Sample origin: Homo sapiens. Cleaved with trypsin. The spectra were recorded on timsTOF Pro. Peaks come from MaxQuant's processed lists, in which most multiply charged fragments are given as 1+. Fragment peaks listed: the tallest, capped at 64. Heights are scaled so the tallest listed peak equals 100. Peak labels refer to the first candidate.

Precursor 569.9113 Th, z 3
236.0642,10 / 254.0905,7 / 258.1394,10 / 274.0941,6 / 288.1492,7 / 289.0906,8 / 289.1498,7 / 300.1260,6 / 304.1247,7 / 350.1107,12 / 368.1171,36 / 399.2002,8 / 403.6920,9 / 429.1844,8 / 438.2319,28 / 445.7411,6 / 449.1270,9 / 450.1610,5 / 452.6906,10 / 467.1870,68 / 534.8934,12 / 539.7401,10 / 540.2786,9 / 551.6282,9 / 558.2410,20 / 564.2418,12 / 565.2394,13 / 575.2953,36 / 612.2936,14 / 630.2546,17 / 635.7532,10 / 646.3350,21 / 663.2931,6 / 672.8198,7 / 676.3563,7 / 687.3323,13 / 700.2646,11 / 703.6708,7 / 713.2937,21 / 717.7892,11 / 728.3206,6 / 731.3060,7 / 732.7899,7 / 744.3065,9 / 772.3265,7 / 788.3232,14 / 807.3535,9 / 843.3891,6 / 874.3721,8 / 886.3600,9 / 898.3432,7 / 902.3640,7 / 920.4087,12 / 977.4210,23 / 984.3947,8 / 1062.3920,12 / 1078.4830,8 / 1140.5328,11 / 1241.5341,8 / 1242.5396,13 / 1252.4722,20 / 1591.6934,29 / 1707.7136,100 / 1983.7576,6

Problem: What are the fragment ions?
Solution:
m/z 438.23: y3 +YQK
m/z 575.30: y4 +H
m/z 288.15: y4 2+
m/z 646.34: y5 +A
m/z 403.69: y6 2+ +C[Carbamidomethyl]
m/z 920.41: y7 +N
m/z 977.42: y8 +G
m/z 1078.48: y9 +T
m/z 539.74: y9 2+
m/z 1241.53: y10 +Y
m/z 728.32: y12 2+ +DV
m/z 368.12: b3 +DHD
m/z 467.19: b4 +V
m/z 630.25: b5 +Y
m/z 731.31: b6 +T
m/z 788.32: b7 +G
m/z 902.36: b8 +N
m/z 1062.39: b9 +C[Carbamidomethyl]
m/z 635.75: b11 2+ +AH
m/z 350.11: b3-H2O
m/z 713.29: b6-H2O
m/z 1252.47: b11-H2O
m/z 874.37: a8
m/z 564.24: prec-NH3 3+
m/z 1707.71: prec

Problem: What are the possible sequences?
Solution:
1. DHDVYTGNC[Carbamidomethyl]AHYQK - 0.99